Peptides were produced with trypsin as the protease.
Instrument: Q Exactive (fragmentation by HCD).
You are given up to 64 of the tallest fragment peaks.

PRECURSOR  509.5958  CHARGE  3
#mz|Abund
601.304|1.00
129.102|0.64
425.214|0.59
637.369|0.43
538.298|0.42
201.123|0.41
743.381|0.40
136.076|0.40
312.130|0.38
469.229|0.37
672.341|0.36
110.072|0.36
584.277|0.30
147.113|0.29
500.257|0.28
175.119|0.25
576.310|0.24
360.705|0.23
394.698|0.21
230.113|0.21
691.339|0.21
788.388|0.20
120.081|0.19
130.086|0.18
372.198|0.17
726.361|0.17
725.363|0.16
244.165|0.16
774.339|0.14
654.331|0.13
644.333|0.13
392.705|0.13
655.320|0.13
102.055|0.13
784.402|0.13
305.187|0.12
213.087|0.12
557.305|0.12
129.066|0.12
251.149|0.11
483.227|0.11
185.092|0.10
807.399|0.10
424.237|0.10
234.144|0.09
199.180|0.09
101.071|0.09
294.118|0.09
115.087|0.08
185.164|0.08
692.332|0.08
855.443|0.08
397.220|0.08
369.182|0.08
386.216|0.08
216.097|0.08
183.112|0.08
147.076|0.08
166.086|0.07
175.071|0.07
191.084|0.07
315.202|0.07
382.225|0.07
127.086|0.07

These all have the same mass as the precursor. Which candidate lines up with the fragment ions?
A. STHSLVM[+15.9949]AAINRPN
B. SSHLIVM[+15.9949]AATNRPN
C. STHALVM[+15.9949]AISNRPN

Choice B (SSHLIVM[+15.9949]AATNRPN). For the b and y ions, the match counts are 3 for A, 14 for B and 3 for C.

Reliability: 99%
Peak identities: 601.304 -> y5, 425.214 -> b4, 637.369 -> b6, 538.298 -> b5, 743.381 -> y7, 312.130 -> b3, 672.341 -> y6, 110.072 -> immonium H, 584.277 -> y5-NH3, 500.257 -> y4, 230.113 -> y2, 372.198 -> int. TNR, 725.363 -> y7-H2O, 654.331 -> y6-H2O, 392.705 -> b7^2, 655.320 -> y6-NH3, 784.402 -> b7, 213.087 -> y2-NH3, 251.149 -> int. HL, 483.227 -> y4-NH3, 294.118 -> b3-H2O, 855.443 -> b8, 397.220 -> a4, 386.216 -> y3, 216.097 -> int. TN, 147.076 -> a2, 175.071 -> b2